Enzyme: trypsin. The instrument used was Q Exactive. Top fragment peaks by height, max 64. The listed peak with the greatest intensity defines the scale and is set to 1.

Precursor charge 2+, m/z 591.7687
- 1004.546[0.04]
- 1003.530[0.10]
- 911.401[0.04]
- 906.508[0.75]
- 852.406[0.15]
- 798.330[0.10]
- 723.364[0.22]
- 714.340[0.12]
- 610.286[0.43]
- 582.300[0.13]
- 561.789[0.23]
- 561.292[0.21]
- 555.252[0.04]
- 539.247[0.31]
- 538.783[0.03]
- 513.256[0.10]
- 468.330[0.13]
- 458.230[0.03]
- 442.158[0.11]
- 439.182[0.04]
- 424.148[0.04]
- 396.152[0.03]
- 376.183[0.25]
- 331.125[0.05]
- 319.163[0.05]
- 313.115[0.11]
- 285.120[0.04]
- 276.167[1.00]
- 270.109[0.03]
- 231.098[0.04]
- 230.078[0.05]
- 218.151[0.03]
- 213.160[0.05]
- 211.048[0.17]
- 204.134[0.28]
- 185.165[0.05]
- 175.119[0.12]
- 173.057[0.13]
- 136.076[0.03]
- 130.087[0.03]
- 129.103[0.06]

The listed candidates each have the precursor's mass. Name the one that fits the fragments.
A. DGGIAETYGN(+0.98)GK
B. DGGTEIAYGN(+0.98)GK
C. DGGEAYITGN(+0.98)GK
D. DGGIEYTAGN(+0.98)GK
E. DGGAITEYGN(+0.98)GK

Chosen: B (DGGTEIAYGN(+0.98)GK).

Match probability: 0.99
Assigned peaks: y2 (204.13), y3 (319.16), y4 (376.18), y5 (539.25), y6 (610.29), y7 (723.36), y8 (852.41), b2 (173.06), b3 (230.08), b4 (331.13), y1-H2O (129.10), y1-NH3 (130.09), b4-H2O (313.12), b5-H2O (442.16), immonium Y (136.08)